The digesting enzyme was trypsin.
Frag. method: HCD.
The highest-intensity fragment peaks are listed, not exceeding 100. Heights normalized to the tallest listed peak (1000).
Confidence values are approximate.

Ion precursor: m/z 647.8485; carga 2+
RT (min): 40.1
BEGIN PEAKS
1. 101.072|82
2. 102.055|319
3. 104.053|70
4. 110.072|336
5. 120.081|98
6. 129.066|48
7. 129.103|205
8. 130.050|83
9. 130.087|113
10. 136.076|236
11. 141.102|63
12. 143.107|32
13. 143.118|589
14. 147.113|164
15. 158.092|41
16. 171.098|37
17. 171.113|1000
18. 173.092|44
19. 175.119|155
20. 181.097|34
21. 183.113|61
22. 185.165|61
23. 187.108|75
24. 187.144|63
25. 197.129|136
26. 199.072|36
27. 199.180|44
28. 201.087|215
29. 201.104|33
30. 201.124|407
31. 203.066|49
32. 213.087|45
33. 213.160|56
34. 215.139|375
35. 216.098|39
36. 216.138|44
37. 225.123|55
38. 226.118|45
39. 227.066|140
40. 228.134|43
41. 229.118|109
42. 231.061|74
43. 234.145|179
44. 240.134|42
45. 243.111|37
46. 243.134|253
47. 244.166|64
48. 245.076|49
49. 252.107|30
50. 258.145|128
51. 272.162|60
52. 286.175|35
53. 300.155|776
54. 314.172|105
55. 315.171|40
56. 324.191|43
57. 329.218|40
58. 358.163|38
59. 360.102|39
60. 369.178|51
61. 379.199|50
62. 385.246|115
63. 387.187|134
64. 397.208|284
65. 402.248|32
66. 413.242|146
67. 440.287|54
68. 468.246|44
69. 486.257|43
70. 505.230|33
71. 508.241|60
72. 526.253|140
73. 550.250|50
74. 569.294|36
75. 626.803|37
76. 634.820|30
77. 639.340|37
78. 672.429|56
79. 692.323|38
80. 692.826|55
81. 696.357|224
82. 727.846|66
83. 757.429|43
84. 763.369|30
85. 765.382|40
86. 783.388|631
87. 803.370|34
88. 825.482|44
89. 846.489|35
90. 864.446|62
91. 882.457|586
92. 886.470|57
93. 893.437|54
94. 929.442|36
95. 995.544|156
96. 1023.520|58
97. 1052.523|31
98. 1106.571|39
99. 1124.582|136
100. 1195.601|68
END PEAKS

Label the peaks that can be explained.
{"y1": 147.113, "y2": 234.145, "y3": 397.208, "y4": 526.253, "y5": 639.340, "y6": 696.357, "y7": 783.388, "y8": 882.457, "y9": 995.544, "y10": 1124.582, "b2": 171.113, "b3": 300.155, "b4": 413.242, "y1-H2O": 129.103, "y1-NH3": 130.087, "y3-H2O": 379.199, "y4-H2O": 508.241, "y7-H2O": 765.382, "y8-H2O": 864.446, "y10-H2O": 1106.571, "a2": 143.118, "a3": 272.162, "a4": 385.246, "int. AE-CO": 173.092, "int. IV-CO": 185.165, "int. VS": 187.108, "int. AE": 201.087, "int. IV": 213.160, "int. EI-CO": 215.139, "int. EI-H2O": 225.123, "int. SGL-H2O": 240.134, "int. EI": 243.134, "int. SGL": 258.145, "int. AEI": 314.172, "int. SGLE": 387.187, "immonium E": 102.055, "immonium Y": 136.076}

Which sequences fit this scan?
1) VAEIVSGLEYSK	high

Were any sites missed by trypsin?
None were missed.